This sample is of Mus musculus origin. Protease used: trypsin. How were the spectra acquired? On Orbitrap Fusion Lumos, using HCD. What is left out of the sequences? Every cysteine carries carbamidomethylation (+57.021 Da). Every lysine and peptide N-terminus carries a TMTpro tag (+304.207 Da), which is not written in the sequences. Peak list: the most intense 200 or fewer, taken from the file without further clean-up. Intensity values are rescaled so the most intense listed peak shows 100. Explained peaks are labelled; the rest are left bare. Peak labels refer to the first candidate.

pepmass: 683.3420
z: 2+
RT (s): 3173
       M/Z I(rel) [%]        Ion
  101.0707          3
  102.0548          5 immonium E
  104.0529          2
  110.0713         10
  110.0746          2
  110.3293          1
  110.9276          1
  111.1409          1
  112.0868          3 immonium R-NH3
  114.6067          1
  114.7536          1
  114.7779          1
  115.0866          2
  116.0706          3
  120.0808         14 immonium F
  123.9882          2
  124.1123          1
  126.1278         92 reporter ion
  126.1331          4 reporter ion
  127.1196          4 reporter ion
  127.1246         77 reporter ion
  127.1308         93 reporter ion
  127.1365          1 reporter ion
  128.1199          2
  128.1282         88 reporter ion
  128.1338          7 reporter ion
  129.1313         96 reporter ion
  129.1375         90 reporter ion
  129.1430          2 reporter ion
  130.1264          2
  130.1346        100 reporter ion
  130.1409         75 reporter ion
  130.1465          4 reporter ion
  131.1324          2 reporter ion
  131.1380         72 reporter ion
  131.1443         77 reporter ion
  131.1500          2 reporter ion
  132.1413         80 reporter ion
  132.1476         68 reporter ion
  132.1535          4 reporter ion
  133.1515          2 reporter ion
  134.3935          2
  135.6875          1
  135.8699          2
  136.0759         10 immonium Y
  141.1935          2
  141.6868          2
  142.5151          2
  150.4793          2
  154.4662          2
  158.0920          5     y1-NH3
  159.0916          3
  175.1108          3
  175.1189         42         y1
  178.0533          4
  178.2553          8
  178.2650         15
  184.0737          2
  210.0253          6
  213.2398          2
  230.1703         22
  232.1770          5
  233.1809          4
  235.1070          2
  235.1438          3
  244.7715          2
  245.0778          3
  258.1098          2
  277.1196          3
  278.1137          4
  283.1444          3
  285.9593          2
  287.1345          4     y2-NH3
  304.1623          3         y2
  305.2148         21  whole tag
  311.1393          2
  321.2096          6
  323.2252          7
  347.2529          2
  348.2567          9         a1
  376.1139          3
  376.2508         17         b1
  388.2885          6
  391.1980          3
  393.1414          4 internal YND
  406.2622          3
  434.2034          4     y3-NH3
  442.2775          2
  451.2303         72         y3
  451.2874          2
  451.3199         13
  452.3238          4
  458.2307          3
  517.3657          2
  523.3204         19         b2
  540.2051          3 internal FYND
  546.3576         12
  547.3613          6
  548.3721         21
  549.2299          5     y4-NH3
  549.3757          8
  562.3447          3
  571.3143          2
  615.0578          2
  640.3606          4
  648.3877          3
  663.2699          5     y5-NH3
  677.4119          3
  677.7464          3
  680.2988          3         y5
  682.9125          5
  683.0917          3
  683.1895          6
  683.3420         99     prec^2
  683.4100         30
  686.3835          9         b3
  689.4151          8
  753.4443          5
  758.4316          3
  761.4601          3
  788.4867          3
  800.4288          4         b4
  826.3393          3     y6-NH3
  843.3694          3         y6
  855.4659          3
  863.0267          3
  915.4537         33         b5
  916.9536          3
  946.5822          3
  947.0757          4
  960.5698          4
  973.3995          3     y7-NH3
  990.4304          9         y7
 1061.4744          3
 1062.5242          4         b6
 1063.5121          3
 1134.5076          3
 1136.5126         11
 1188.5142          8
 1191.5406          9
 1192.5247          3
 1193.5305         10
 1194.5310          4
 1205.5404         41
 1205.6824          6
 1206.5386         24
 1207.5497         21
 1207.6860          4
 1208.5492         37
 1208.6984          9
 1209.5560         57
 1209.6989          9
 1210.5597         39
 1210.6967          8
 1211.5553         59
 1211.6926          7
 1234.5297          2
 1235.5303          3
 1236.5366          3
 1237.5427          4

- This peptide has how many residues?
  Peptide length = 8 residues.

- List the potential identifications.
  * AFYNDFER, probability 99%

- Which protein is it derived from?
  Polyunsaturated fatty acid 5-lipoxygenase (Alox5, P48999), residues 41 to 48.

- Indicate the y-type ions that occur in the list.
  y1, y2, y3, y5, y6 and y7.

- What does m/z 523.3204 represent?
  The peak at m/z 523.3204 is the ion b2, which here means the first 2 residues (AF), charge 1+.

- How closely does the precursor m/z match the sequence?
  Error +0.7 ppm vs. calculated m/z 683.3416.